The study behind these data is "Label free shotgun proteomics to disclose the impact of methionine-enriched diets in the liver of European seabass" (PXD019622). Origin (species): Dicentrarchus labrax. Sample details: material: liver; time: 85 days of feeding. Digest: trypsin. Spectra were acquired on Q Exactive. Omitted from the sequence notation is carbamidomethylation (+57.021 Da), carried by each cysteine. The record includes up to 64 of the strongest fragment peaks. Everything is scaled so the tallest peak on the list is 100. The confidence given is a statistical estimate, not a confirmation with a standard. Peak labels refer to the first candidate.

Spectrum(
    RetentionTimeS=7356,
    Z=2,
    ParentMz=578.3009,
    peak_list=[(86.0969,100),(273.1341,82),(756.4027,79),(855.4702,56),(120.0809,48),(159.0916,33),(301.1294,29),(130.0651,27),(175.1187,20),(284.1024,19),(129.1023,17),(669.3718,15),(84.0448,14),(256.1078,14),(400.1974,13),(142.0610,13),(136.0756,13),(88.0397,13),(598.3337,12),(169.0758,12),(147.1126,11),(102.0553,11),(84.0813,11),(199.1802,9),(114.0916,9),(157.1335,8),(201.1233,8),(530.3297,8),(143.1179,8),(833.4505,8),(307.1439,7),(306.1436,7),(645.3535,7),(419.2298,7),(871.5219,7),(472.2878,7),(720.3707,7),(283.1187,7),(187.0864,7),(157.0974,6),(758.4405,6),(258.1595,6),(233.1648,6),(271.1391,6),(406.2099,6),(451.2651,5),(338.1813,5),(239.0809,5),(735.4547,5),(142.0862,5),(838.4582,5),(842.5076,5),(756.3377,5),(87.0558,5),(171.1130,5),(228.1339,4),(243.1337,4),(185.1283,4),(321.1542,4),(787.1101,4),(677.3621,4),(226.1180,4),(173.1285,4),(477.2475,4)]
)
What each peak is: {"86.0969": "imm(L/I)", "87.0558": "a1", "120.0809": "imm(F)", "136.0756": "imm(Y)", "159.0916": "imm(W)", "175.1187": "y1", "273.1341": "a2", "283.1187": "b2-H2O", "284.1024": "b2-NH3", "301.1294": "b2", "306.1436": "internal-SAF", "321.1542": "y2-NH3", "338.1813": "y2", "400.1974": "b3", "419.2298": "y7-H2O(2+)", "451.2651": "y3", "598.3337": "y4", "669.3718": "y5", "756.4027": "y6", "855.4702": "y7"}
Plausible peptides:
1. NWVSAFLYR [high, 99%]
Theoretical neutral mass: 1154.5873 Da; Precursor mass error: -0.0 ppm; Matched intensity: 62%; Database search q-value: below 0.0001; Residues whose order the peaks leave open: N1-W2